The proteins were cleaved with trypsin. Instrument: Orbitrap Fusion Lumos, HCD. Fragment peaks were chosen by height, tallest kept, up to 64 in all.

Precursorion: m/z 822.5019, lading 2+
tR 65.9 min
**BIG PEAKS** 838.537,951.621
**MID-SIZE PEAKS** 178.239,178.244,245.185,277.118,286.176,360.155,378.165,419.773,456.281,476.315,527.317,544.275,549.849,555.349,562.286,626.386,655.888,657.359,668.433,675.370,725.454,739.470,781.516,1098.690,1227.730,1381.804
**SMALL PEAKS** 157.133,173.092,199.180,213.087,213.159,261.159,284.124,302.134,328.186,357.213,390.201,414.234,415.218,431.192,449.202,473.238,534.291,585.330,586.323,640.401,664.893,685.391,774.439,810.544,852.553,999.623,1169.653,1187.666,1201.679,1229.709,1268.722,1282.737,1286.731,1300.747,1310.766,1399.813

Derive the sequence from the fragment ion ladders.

Precursor record: m/z 822.5019 | charge 2+ | neutral mass 1642.989 Da.

Beginning at a proton (1.007), read the b ions from the N-terminus:
b 414.234: +413.227 = an unassigned stretch
b 527.317: +113.083 = L/I
b 626.386: +99.069 = V
b 725.454: +99.068 = V
b 838.537: +113.083 = L/I
b 951.621: +113.084 = L/I
b 1098.690: +147.069 = F
b 1227.730: +129.040 = E
b 1399.813: +172.083 = a gap that could be A + T
Remaining mass between the last b ion and MH+ - H2O: 226.17 = a gap consistent with L/I + L/I

What the steps support is <413.227>LVVLLFE<172.083><226.17>; they leave the rest open. Each L may be isoleucine.

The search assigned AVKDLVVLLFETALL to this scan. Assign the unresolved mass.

413.227 = AVKD (calculated 413.227)
172.083 = TA (calculated 172.085)
226.17 = LL (calculated 226.168)
Its calculated mass is 1642.991 Da, and the precursor gives 1642.989.

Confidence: 0.99
Assignments: 173.092 is internal TA | 213.159 is internal LV | 245.185 is y2+ | 261.159 is internal LF | 277.118 is internal FE | 284.124 is internal ETA-H2O | 286.176 is internal TAL | 302.134 is internal ETA | 328.186 is internal DLV | 357.213 is internal KDL | 360.155 is internal FET-H2O | 378.165 is internal FET | 390.201 is internal LFE | 414.234 is b4+ | 415.218 is internal ETAL | 419.773 is b8++ | 449.202 is internal FETA | 456.281 is internal VKDL | 476.315 is b9++ | 527.317 is b5+ | 549.849 is b10++ | 626.386 is b6+ | 655.888 is b12-H2O++ | 664.893 is b12++ | 675.370 is y6-H2O+ | 725.454 is b7+ | 810.544 is a8+ | 838.537 is b8+ | 951.621 is b9+ | 1098.690 is b10+ | 1227.730 is b11+ | 1310.766 is b12-H2O+ | 1381.804 is b13-H2O+ | 1399.813 is b13+